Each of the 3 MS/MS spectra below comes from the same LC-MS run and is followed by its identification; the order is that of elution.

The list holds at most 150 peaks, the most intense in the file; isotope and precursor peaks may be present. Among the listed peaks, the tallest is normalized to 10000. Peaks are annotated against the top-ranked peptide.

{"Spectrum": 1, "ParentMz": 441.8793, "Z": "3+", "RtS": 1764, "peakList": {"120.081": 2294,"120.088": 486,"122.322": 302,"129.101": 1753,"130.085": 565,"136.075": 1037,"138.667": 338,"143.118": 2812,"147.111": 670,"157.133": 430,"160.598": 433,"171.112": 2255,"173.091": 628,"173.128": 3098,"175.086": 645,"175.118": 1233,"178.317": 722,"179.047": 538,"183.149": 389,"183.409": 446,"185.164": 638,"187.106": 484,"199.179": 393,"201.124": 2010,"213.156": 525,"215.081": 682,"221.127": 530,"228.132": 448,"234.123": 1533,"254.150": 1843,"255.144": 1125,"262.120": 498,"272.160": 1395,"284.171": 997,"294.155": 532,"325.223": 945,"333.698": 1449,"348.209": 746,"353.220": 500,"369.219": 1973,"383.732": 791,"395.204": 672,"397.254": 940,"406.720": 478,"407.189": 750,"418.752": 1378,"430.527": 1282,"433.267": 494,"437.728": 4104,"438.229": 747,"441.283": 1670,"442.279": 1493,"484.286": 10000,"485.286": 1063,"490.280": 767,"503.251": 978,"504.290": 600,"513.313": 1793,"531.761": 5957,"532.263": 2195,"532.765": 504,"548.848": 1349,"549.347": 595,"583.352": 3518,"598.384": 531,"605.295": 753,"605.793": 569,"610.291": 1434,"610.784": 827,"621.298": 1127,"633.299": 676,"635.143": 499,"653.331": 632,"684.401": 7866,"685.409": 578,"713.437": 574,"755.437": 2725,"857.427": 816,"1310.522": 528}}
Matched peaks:
- y1+ +R, 175.12
- y3+ +GY, 395.20
- y5+ +PE, 621.30
- y7++ +PR, 437.73
- y8++ +M, 503.25
- y9++ +G, 531.76
- y10++ +F, 605.30
- b2+ +NF, 262.12
- y7-NH3+, 857.43
- a2+, 234.12
- imm. F, 120.08
- imm. Y, 136.08
- y7++ 13C, 438.23
- y9++ 13C, 532.26
- y9++ 13C2, 532.77
- y10++ 13C, 605.79
Top candidate: NFGMPRPEGYR
Chance of being right: 98%
Competing matches: n/a
Chemical formula: C58H86N18O16S
Error: -2.2 ppm

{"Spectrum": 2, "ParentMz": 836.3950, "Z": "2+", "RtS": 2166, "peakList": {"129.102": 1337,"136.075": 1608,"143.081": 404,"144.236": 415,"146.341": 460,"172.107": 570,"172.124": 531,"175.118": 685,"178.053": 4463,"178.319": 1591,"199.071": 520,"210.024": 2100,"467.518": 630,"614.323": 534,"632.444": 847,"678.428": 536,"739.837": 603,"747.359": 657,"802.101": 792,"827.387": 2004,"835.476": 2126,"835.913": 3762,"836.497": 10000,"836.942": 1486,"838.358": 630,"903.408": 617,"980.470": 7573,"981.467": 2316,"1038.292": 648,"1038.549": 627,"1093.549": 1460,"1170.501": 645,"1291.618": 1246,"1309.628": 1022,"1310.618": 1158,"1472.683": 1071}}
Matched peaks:
- y1+ +R, 175.12
- y8+, 980.47
- y9+ +L, 1093.55
- y11+ +DT, 1309.63
- y12+ +Y, 1472.68
- y11-H2O+, 1291.62
- a2+, 172.11
- precursor-H2O++, 827.39
- imm. Y, 136.08
- y8+ 13C, 981.47
Top candidate: QAYDTLPYSESEIR
Chance of being right: 90%
Competing matches: n/a
Chemical formula: C73H110N18O27
Error: -2.0 ppm

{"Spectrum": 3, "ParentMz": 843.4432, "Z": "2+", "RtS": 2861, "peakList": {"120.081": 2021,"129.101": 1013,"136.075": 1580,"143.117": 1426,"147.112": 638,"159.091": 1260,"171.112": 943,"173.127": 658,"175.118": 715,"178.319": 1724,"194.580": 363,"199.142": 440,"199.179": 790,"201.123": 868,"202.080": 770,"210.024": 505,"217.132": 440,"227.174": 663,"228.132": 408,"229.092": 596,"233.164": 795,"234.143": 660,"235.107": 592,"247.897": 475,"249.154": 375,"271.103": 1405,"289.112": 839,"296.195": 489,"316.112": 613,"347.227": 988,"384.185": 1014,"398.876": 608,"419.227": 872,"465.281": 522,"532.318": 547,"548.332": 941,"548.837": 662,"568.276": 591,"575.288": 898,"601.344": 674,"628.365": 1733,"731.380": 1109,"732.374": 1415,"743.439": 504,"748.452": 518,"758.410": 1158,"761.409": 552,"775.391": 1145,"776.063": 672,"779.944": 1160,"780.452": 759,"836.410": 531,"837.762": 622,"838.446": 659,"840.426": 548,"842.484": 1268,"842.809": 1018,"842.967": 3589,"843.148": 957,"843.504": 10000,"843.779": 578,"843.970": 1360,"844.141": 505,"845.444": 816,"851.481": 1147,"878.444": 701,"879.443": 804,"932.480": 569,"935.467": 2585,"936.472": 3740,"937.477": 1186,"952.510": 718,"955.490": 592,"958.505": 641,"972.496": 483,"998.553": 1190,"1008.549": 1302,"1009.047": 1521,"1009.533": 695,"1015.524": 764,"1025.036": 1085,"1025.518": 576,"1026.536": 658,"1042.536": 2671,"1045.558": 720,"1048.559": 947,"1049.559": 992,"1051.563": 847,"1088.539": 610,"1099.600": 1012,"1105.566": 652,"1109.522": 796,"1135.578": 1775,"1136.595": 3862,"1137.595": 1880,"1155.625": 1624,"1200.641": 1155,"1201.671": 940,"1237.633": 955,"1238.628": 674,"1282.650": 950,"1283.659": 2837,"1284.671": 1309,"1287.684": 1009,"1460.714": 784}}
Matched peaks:
- y1+ +K, 147.11
- y2+ +S, 234.14
- y3+ +L, 347.23
- y7+, 851.48
- y8+ +F, 998.55
- y9+ +T, 1099.60
- y10+ +T, 1200.64
- y11+ +S, 1287.68
- b2+ +GI, 171.11
- y1-H2O+, 129.10
- a2+, 143.12
- imm. F, 120.08
- imm. Y, 136.08
Top candidate: GINNSTTFYELVLSK
Chance of being right: 85%
Competing matches: another sequence or form (prob. 15%)
Chemical formula: C76H120N18O25
Error: +2.8 ppm
Likely interfering peptide: SNSLFSLGFGVGTQNR, 2+, precursor 842.42. Ions: y1+ 175.12, b2+ 202.08, b3+ 289.11, y5+ 575.29, y7+ 731.38, y8+ 878.44, y9+ 935.47, y11+ 1135.58, y12+ 1282.65

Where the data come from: Proteins were digested with trypsin. MS2 spectra: HCD, acquired on LTQ Orbitrap Elite.